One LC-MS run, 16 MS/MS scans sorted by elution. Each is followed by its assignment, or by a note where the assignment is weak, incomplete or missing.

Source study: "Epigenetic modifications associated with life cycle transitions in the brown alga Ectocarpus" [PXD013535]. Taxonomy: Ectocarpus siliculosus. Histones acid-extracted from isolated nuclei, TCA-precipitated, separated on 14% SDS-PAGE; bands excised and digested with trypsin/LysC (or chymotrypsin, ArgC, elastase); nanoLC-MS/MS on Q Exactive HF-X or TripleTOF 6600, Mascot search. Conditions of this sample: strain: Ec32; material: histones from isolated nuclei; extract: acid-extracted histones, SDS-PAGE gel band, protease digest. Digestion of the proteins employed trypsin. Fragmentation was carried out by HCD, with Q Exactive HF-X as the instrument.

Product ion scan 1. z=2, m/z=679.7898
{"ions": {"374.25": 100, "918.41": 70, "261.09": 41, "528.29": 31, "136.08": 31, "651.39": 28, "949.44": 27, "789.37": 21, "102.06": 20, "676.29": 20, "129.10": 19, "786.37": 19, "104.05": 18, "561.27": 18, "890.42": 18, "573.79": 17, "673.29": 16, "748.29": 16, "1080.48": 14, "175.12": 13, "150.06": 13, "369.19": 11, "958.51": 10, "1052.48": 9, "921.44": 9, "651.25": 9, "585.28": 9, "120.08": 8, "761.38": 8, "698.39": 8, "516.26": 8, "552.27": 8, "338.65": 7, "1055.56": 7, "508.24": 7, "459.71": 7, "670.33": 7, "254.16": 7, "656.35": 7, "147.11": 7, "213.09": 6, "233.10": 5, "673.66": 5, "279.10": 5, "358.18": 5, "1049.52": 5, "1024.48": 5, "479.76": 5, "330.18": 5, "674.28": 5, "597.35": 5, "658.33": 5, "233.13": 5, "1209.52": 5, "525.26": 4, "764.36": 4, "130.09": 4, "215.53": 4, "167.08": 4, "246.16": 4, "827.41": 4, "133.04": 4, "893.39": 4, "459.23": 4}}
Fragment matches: 150.06 y1; 279.10 y2; 673.29 b6; 786.37 b7; 949.44 b8; 1080.48 b9; 1209.52 b10; 261.09 y2-H2O; 369.19 b3-H2O; 921.44 a8; 1052.48 a9; 102.06 immonium E; 104.05 immonium M; 136.08 immonium Y
Proposed sequence: TREGNDLYMEM 0.99
Monoisotopic mass: 1357.5642 Da | Explained intensity: 29% | Order not fixed by the main ion series: T1-D6

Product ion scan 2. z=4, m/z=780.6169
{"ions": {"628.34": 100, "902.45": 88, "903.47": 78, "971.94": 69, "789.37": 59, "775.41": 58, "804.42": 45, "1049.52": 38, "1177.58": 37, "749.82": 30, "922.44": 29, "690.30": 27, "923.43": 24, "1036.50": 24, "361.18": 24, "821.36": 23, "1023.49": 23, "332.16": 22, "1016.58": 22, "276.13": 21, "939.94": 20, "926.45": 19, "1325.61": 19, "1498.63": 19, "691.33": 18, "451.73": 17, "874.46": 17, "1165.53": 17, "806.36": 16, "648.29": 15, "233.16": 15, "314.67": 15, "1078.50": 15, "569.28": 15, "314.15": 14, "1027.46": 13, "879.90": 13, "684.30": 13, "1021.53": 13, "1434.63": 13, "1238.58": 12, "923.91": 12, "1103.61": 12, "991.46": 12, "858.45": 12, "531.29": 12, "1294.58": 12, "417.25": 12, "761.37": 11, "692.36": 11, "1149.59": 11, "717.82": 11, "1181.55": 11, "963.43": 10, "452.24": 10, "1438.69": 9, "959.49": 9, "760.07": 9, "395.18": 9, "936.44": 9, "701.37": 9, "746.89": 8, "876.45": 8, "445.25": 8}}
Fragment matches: 569.28 y4; 684.30 y5; 821.36 y6; 991.46 y8; 1078.50 y9; 1165.53 y10; 1294.58 y11; 1498.63 y13; 749.82 y13^2; 806.36 y14^2; 879.90 y15^2; 971.94 y17^2; 648.29 y17^3; 690.30 b5; 789.37 b6; 395.18 b6^2; 902.45 b7; 451.73 b7^2; 1049.52 b8; 1177.58 b9; 276.13 y4-H2O^2; 1434.63 y13-CH4SO; 717.82 y13-CH4SO^2; 939.94 y17-CH4SO^2; 963.43 y17-NH3^2; 1027.46 y18-NH3^2; 761.37 a6; 874.46 a7; 1021.53 a8; 1149.59 a9; 314.15 int(PSF-H2O); 332.16 int(PSF); 445.25 int(PSFI)
Proposed sequence: FRC(+57.02)PEVLFQPSFIGM(+15.99)ESSGIHDC(+71.04)TFK 0.70

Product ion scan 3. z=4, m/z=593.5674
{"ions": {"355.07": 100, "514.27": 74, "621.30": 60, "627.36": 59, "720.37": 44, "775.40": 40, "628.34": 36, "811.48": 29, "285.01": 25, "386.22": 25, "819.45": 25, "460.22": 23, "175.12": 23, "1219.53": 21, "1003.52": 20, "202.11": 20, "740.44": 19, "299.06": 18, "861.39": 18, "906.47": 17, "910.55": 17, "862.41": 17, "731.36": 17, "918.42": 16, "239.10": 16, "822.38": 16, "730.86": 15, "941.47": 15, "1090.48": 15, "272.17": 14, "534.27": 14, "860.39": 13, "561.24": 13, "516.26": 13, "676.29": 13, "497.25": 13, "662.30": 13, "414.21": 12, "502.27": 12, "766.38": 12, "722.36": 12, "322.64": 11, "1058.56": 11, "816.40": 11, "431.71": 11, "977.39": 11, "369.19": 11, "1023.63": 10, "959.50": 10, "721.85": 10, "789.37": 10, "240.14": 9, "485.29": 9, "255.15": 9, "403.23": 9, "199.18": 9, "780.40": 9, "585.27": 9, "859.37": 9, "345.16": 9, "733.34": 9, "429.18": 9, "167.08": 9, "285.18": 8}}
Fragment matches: 175.12 y1; 272.17 y2; 386.22 y3; 514.27 y4; 627.36 y5; 740.44 y6; 811.48 y7; 910.55 y8; 1023.63 y9; 414.21 b4; 561.24 b5; 662.30 b6; 733.34 b7; 1090.48 b10; 1219.53 b11; 730.86 b13^2; 780.40 b14^2; 255.15 y2-NH3; 369.19 y3-NH3; 497.25 y4-NH3; 322.64 b6-H2O^2; 721.85 b13-H2O^2; 722.36 b13-H2O^2 M+1; 731.36 b13^2 M+1
Proposed sequence: RAGEM(+15.99)TADEIEKLVAIIQNPR selected as M+1 0.99
Monoisotopic mass: 2369.2373 Da | Explained intensity: 38% | Order not fixed by the main ion series: R1-E4, D8-I10

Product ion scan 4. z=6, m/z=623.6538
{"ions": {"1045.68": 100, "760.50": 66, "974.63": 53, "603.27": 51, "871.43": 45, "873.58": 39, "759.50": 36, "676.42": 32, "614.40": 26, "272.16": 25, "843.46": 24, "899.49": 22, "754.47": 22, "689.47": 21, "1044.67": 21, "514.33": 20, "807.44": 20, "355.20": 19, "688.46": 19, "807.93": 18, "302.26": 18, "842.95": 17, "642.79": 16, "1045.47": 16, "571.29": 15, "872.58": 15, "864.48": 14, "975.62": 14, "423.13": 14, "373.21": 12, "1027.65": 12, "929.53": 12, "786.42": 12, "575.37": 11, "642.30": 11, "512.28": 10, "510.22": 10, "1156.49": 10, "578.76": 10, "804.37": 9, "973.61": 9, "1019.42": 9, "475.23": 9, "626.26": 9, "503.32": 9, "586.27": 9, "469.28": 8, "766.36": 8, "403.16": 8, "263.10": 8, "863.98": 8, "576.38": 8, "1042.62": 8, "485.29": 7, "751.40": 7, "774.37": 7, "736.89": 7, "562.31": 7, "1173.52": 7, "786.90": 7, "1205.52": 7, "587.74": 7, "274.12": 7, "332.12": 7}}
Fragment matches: 512.28 y4; 774.37 y6; 871.43 y7; 1045.47 y8; 1173.52 y9; 807.44 b14^2; 863.98 b15^2; 899.49 b16^2; 1156.49 y9-NH3; 578.76 y9-NH3^2; 642.30 y10-H2O^2; 642.79 y10-NH3^2; 864.48 b15^2 M+1
Proposed sequence: FKDLGEEHFKGLVLIAFSQYLQQC(+71.04)PFDEHVK 0.40

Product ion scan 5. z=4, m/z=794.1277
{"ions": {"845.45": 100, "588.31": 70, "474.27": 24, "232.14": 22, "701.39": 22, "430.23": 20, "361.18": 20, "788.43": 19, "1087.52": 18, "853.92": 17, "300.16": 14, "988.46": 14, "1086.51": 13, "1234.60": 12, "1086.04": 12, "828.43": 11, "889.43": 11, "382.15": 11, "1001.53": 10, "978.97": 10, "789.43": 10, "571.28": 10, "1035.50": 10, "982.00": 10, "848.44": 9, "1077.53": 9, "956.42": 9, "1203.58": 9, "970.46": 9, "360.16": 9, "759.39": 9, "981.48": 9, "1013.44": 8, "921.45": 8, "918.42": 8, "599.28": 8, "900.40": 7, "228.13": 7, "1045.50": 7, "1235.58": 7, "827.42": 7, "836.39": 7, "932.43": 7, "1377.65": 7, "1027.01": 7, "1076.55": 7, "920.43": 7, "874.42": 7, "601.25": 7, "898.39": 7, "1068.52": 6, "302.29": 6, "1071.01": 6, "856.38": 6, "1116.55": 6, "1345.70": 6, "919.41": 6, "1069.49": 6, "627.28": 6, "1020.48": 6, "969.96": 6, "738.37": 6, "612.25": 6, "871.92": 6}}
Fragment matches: 232.14 y2; 361.18 y3; 474.27 y4; 588.31 y5; 701.39 y6; 788.43 y7; 845.45 y8; 1001.53 y10; 1116.55 y11; 1203.58 y12; 871.92 y17^2; 921.45 y18^2; 978.97 y19^2; 1035.50 y20^2; 1086.04 y21^2; 920.43 y27^3; 300.16 b3; 601.25 b6; 856.38 b9; 571.28 y5-NH3; 828.43 y8-NH3; 969.96 y19-H2O^2; 970.46 y19-NH3^2; 1027.01 y20-NH3^2; 1077.53 y21-NH3^2; 228.13 int(LN)
Proposed sequence: DALN(+0.98)GEGPTFTIDVSDHSLSDGVGSLNLEGR 0.90
Monoisotopic mass: 3172.4796 Da | Explained intensity: 57% | Order not fixed by the main ion series: D1-L3, G5-E6, G7-T9, S15-L19, G22-V23, G30-R31

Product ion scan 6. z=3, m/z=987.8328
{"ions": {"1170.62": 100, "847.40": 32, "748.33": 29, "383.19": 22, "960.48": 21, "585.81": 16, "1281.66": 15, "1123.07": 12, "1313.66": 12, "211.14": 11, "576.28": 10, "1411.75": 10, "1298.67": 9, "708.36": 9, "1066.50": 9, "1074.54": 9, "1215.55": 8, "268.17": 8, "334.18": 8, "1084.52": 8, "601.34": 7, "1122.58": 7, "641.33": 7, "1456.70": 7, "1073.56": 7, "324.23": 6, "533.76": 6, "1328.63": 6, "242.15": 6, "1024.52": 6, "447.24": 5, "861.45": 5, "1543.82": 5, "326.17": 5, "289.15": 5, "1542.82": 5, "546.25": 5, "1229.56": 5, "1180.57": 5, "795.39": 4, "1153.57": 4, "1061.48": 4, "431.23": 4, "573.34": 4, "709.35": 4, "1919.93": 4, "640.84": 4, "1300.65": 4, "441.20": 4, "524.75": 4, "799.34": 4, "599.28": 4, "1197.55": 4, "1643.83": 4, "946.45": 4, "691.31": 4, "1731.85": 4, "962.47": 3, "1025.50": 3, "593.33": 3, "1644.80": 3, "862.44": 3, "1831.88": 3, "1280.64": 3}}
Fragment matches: 447.24 y3; 576.28 y4; 691.31 y5; 748.33 y6; 847.40 y7; 960.48 y8; 1073.56 y9; 1170.62 y10; 585.81 y10^2; 1298.67 y11; 1411.75 y12; 1643.83 y14; 1122.58 y20^2; 1313.66 y24^2; 334.18 b3; 431.23 b4; 601.34 b6; 1281.66 y11-NH3; 640.84 y11-H2O^2; 641.33 y11-NH3^2; 573.34 a6; 211.14 int(PL); 242.15 int(LQ); 268.17 int(PAV); 324.23 int(PLI); 326.17 int(DPL); 383.19 int(PAVD); 441.20 int(DPLD); 593.33 int(PAVDPL); 1123.07 y20^2 M+1
Proposed sequence: GIYPAVDPLDSTSTMLQPLIVGDEHYK selected as M+2 0.99
Monoisotopic mass: 2958.4685 Da | Explained intensity: 70% | Order not fixed by the main ion series: G1-Y3, A5-V6, P8-S13, T14-M15, H25-K27

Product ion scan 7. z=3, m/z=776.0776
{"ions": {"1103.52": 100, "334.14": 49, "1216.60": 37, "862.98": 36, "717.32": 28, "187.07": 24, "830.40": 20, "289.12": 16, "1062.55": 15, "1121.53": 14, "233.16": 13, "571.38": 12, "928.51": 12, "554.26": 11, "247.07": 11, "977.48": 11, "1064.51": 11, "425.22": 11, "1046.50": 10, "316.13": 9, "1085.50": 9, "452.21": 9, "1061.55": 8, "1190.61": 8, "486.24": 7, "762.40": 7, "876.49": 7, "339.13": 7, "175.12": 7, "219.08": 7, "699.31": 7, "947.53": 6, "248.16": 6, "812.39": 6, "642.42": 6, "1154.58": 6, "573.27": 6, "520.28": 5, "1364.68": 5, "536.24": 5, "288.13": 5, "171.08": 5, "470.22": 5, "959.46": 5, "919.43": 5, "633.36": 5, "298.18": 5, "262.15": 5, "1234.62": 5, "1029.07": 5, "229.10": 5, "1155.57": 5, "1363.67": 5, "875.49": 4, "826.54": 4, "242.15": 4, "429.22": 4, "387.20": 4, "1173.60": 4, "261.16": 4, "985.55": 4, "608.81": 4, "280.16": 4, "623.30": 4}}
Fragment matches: 248.16 y2; 571.38 y5; 642.42 y6; 826.54 y8; 862.98 y17^2; 928.51 y18^2; 470.22 b5; 339.13 b4-H2O; 452.21 b5-H2O
Proposed sequence: N(+0.98)GPSLMPGGPKEAFDALAPIITK selected as M+1 0.90
Monoisotopic mass: 2324.2086 Da | Explained intensity: 14% | Order not fixed by the main ion series: N1-L5, P7-D15, A16-L17, P19-I21, T22-K23

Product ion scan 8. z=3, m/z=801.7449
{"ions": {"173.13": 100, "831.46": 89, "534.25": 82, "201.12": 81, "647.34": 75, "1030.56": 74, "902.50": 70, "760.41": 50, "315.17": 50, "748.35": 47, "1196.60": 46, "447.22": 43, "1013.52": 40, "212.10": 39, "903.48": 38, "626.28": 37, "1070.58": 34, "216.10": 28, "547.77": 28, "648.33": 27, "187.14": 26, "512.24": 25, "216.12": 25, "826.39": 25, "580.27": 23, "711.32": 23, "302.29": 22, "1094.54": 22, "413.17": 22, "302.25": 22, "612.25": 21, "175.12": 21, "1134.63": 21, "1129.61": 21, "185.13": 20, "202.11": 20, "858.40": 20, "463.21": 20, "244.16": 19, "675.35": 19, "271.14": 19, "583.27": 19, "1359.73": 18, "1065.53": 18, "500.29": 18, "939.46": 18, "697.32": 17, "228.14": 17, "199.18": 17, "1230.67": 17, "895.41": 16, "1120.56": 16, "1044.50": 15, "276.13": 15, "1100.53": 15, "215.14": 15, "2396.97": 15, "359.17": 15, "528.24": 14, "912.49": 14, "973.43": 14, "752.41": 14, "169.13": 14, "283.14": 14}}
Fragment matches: 447.22 y4; 534.25 y5; 647.34 y6; 760.41 y7; 831.46 y8; 902.50 y9; 1030.56 y10; 1129.61 y11; 1230.67 y12; 201.12 b2; 315.17 b3; 826.39 b8; 1044.50 b10; 1013.52 y10-NH3; 173.13 a2; 185.13 int(AI); 212.10 int(NP); 228.14 int(IN); 271.14 int(QAA); 276.13 int(AFG); 413.17 int(PDEA); 512.24 int(PDEAV); 583.27 int(PDEAVA)
Proposed sequence: SINPDEAVAFGATVQAAILSGQDK selected as M+1 0.99
Monoisotopic mass: 2401.2125 Da | Explained intensity: 53% | Order not fixed by the main ion series: S1-I2, P4-V8, A9-F10, G11-A12, G21-K24

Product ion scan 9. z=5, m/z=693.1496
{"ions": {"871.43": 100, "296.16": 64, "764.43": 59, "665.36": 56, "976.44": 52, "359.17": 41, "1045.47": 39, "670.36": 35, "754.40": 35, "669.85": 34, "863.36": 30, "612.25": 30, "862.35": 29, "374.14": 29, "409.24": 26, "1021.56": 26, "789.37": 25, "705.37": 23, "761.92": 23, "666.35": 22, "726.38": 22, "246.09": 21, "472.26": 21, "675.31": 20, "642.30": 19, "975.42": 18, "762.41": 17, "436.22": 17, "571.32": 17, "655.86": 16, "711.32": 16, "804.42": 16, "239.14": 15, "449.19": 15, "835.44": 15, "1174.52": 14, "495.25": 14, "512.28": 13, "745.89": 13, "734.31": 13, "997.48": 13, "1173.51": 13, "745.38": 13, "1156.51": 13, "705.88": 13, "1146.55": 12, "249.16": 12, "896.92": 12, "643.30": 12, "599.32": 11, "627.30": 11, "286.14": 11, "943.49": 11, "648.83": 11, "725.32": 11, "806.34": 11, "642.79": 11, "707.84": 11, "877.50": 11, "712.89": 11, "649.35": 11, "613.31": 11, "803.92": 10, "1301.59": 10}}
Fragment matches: 512.28 y4; 627.30 y5; 871.43 y7; 436.22 y7^2; 1045.47 y8; 1301.59 y10; 707.84 y11^2; 789.37 y12^2; 896.92 y14^2; 286.14 b3; 613.31 b11^2; 669.85 b12^2; 761.92 b14^2; 835.44 b15^2; 495.25 y4-NH3; 1156.51 y9-NH3; 642.30 y10-H2O^2; 642.79 y10-NH3^2; 725.32 int(PFDEHV); 670.36 b12^2 M+1
Proposed sequence: DLGEEHFKGLVLIAFSQYLQQC(+71.04)PFDEHVK 0.40

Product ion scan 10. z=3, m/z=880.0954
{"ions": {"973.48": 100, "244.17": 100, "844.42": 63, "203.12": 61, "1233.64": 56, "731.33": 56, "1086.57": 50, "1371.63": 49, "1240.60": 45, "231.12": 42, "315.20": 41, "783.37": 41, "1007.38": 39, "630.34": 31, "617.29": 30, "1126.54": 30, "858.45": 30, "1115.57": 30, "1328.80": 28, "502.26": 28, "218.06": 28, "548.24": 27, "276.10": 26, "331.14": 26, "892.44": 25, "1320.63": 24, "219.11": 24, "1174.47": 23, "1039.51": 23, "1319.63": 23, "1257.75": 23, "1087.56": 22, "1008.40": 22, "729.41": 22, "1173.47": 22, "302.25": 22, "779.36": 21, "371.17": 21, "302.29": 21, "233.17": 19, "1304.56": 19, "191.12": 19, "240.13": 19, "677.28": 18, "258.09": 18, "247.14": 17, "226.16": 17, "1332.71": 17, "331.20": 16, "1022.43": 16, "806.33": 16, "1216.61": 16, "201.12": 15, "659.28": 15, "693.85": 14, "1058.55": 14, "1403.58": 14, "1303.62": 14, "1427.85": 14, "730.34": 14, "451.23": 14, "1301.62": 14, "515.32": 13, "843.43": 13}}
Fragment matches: 244.17 y2; 315.20 y3; 515.32 y5; 630.34 y6; 729.41 y7; 858.45 y8; 973.48 y9; 1086.57 y10; 1233.64 y11; 1332.71 y12; 219.11 b2; 548.24 b5; 677.28 b6; 806.33 b7; 1007.38 b9; 1304.56 b12; 226.16 y2-H2O; 1216.61 y11-NH3; 1173.47 b11-H2O; 1174.47 b11-NH3; 191.12 a2
Proposed sequence: AFEEAEENSPSIVFIDEVDSIAPK selected as M+2 0.99
Monoisotopic mass: 2635.2541 Da | Explained intensity: 39% | Order not fixed by the main ion series: A1-F2, E3-A5, N8-S9, P10-I12, S20-I21, P23-K24

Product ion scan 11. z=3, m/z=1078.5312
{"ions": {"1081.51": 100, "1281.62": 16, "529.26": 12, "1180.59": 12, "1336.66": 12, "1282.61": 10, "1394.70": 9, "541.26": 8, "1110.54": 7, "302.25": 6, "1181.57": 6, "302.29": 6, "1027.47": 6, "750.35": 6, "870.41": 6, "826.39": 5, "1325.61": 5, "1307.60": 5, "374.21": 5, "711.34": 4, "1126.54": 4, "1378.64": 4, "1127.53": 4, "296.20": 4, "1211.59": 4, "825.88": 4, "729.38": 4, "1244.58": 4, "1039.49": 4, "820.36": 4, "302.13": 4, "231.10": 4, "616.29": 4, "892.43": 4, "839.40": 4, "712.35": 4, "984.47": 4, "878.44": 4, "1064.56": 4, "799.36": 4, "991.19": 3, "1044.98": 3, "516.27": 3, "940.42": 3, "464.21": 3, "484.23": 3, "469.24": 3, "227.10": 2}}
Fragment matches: 374.21 y3; 750.35 y6; 984.47 y8; 1081.51 y9; 541.26 y9^2; 1180.59 y10; 1281.62 y11; 1394.70 y12; 529.26 b5; 616.29 b6; 729.38 b7; 892.43 b8; 1039.49 b9; 1325.61 b12; 712.35 b7-NH3; 1307.60 b12-H2O; 231.10 int(TE); 302.13 int(DVS)
Proposed sequence: LSNDVSLYM(+15.99)GQTITEAVITVPAYFNDAQR selected as M+1 0.90
Monoisotopic mass: 3231.5758 Da | Explained intensity: 60% | Order not fixed by the main ion series: L1-V5, G10-T12, I13-V17, A22-Y23, F24-D26, A27-R29

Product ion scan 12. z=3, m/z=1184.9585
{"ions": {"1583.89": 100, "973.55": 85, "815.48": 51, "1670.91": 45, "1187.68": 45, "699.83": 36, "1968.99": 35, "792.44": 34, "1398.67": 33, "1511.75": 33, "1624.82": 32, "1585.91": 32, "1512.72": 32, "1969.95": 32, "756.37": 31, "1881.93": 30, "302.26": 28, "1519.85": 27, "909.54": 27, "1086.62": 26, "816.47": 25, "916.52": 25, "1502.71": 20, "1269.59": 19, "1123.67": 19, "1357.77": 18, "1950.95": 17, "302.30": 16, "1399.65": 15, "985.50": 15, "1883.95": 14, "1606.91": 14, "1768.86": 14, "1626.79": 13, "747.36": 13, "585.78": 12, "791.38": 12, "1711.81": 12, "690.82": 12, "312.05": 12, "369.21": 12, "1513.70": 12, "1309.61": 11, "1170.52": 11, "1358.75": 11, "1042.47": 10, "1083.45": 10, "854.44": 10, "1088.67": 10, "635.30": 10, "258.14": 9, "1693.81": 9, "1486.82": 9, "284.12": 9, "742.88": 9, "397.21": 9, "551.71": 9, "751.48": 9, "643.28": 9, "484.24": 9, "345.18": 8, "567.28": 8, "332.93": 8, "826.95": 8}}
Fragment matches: 815.48 y7; 916.52 y8; 973.55 y9; 1086.62 y10; 1187.68 y11; 1357.77 y13; 1486.82 y14; 1583.89 y15; 792.44 y15^2; 1670.91 y16; 1042.47 b9; 1170.52 b10; 585.78 b10^2; 1269.59 b11; 635.30 b11^2; 1398.67 b12; 699.83 b12^2; 1511.75 b13; 756.37 b13^2; 1624.82 b14; 1711.81 b15; 1768.86 b16; 1881.93 b17; 1968.99 b18; 751.48 y7-CH4SO; 909.54 y9-CH4SO; 1123.67 y11-CH4SO; 1606.91 y16-CH4SO; 826.95 y16-H2O^2; 690.82 b12-H2O^2; 747.36 b13-H2O^2; 1693.81 b15-H2O; 1950.95 b18-H2O; 258.14 int(LSG); 284.12 int(PEG); 345.18 int(SGLS); 369.21 int(LGTP); 397.21 int(PEGL)
Proposed sequence: ITTPRNEDDQVEILSGLSPEGLTLGTPIAM(+15.99)LVR selected as M+1 0.99
Monoisotopic mass: 3550.8553 Da | Explained intensity: 70% | Order not fixed by the main ion series: I1-D9, G21-L22, P27-R33

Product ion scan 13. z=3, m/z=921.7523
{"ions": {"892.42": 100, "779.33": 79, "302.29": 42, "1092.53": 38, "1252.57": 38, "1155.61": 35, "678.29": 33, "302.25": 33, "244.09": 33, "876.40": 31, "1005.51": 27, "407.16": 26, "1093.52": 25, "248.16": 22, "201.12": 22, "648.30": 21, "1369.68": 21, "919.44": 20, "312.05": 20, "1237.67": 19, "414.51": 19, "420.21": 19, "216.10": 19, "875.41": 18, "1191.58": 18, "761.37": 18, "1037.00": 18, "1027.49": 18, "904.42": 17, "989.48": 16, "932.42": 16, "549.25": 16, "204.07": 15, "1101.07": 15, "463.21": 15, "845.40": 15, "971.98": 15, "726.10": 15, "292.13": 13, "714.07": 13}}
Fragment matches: 248.16 y2; 420.21 y4; 549.25 y5; 678.29 y6; 779.33 y7; 892.42 y8; 1005.51 y9; 1092.53 y10; 1252.57 y11; 244.09 b2; 407.16 b3; 648.30 b5; 876.40 b7; 216.10 a2; 201.12 int(IS)
Proposed sequence: NEYQLLDISDDGFC(+57.02)SLLTEEGDTK selected as M+1 0.99
Monoisotopic mass: 2761.2276 Da | Explained intensity: 52% | Order not fixed by the main ion series: N1-E2, Q4-L5, L6-D7, I8-F13, G21-D22, T23-K24

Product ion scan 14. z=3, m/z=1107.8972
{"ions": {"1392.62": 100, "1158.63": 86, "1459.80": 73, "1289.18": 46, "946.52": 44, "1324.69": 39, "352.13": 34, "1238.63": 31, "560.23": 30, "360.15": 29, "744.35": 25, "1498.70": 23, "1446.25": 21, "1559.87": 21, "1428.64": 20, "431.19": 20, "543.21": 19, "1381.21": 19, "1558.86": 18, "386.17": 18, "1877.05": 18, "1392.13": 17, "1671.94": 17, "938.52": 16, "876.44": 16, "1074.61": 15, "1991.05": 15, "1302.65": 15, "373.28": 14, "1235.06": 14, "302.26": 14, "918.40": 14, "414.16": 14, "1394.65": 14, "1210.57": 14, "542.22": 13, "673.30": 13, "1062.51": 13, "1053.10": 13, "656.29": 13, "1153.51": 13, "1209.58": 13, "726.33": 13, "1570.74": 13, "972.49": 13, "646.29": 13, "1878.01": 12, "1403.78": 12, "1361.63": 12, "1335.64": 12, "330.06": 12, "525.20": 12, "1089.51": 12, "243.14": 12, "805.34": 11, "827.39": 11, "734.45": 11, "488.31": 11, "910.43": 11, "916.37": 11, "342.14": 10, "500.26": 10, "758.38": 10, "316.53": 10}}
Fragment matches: 373.28 y3; 488.31 y4; 734.45 y6; 946.52 y8; 1074.61 y9; 1459.80 y14; 1558.86 y15; 1671.94 y16; 938.52 y18^2; 1991.05 y19; 1158.63 y22^2; 1238.63 y23^2; 1289.18 y24^2; 1324.69 y25^2; 1381.21 y26^2; 360.15 b4; 431.19 b5; 560.23 b6; 673.30 b7; 744.35 b8; 342.14 b4-H2O; 414.16 b5-NH3; 542.22 b6-H2O; 543.21 b6-NH3; 656.29 b7-NH3; 726.33 b8-H2O; 827.39 b9-H2O; 386.17 int(NAAE); 1559.87 y15 M+1
Proposed sequence: SSNAAELATC(+57.02)PDIDGFLVGGASLKPDFVDIIK selected as M+1 0.99
Monoisotopic mass: 3319.6646 Da | Explained intensity: 55% | Order not fixed by the main ion series: S1-A4, P11-I13, G15-F16, G19-L23, P25-D26, F27-V28, I30-K32

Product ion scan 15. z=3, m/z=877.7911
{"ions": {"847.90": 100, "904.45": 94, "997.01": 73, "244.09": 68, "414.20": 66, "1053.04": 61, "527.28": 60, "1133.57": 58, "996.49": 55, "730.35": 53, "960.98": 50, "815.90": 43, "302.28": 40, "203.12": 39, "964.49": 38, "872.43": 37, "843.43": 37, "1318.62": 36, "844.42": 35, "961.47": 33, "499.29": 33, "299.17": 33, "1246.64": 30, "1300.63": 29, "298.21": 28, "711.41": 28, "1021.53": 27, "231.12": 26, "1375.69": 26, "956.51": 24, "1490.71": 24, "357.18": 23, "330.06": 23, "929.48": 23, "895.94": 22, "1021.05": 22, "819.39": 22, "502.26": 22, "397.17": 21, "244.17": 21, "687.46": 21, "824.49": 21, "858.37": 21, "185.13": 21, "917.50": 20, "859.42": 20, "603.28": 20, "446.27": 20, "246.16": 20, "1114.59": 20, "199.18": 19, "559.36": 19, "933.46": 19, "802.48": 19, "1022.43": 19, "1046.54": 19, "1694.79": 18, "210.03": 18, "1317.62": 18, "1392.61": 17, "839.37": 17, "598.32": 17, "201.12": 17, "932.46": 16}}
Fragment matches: 246.16 y2; 446.27 y4; 559.36 y5; 687.46 y6; 802.48 y7; 917.50 y8; 1046.54 y9; 1133.57 y10; 1375.69 y12; 1490.71 y13
Proposed sequence: GLQ(+0.98)EIIAILGMDELSEDDKLTVAR selected as M+1 0.50; or GLQEIIAILGMDELSEDDKLTVAR selected as M+2 0.40
Deamidation and a 13C precursor both add about 1 Da.

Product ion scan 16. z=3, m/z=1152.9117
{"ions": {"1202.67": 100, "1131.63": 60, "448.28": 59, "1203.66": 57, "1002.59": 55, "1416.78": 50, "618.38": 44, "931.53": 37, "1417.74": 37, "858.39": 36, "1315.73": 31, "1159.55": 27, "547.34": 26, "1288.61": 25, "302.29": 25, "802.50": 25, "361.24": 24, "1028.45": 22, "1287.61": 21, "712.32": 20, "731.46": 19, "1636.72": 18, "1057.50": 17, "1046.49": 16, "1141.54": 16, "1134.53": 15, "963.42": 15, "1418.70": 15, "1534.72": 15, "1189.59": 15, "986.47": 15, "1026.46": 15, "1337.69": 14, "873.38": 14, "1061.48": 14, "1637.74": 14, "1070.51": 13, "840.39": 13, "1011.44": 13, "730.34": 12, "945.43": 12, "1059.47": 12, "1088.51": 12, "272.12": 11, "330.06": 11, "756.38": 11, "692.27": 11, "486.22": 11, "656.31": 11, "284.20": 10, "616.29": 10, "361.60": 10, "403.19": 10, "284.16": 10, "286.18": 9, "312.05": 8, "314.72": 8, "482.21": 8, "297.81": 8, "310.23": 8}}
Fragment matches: 361.24 y3; 448.28 y4; 547.34 y5; 618.38 y6; 731.46 y7; 802.50 y8; 931.53 y9; 1002.59 y10; 1131.63 y11; 1202.67 y12; 1315.73 y13; 1416.78 y14; 730.34 b9; 858.39 b10; 945.43 b11; 1046.49 b12; 1159.55 b13; 1287.61 b14; 1636.72 b17; 1418.70 y28-NH3^2; 712.32 b9-H2O; 840.39 b10-H2O; 1028.45 b12-H2O; 1141.54 b13-H2O; 272.12 int(AEA); 284.20 int(LAV); 286.18 int(TLA); 1288.61 b14 M+1
Proposed sequence: AIGSGSEGAQSTLQEGYSDSLTLAEAEALAVSTLK selected as M+2 0.99
Monoisotopic mass: 3453.6999 Da | Explained intensity: 64% | Order not fixed by the main ion series: A1-A9, E15-Y17, S18-L21, T33-K35